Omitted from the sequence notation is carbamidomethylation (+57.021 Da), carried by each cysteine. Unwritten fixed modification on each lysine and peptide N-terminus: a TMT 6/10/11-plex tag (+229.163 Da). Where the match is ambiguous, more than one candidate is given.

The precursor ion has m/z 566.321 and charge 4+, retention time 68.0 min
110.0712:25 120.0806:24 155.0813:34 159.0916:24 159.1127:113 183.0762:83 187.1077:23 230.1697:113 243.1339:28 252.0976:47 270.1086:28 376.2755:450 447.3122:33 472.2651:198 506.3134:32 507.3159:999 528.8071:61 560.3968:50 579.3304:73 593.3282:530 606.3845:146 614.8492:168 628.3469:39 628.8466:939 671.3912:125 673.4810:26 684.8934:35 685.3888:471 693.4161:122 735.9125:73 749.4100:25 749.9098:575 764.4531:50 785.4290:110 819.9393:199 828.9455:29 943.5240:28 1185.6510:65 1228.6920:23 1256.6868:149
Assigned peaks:
159.1127 internal SV-CO
187.1077 internal SV
230.1697 tag ion
243.1339 internal IE
376.2755 y1+
472.2651 b6++
507.3159 y2+
528.8071 b7++
593.3282 b8++
606.3845 y3+
628.8466 b9++
685.3888 b10++
693.4161 y4+
749.9098 b11++
764.4531 y5+
785.4290 b12++
819.9393 b13-H2O++
828.9455 b13++
943.5240 b6+
1185.6510 b8+
1228.6920 a9+
1256.6868 b9+
Best candidate: TIRPMDIEAIEASVMK - 99%
Elemental formula: C93[13C]8H174N22[15N]2O29S2
Monoisotopic mass: 2261.2529 Da
Explained intensity: 85%
Organism: Mus musculus
Observed mass: 2261.255 Da
Order taken from the database: T1-D6

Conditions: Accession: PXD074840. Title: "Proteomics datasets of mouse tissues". Source organism: Mus musculus. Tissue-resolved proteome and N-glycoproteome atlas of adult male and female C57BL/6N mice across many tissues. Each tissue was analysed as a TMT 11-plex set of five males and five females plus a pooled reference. Recorded for this sample: strain: C57BL/6N; sex: male and female mixed in TMT set. Proteins were digested with trypsin. Recorded with HCD fragmentation (instrument: Orbitrap Exploris 240).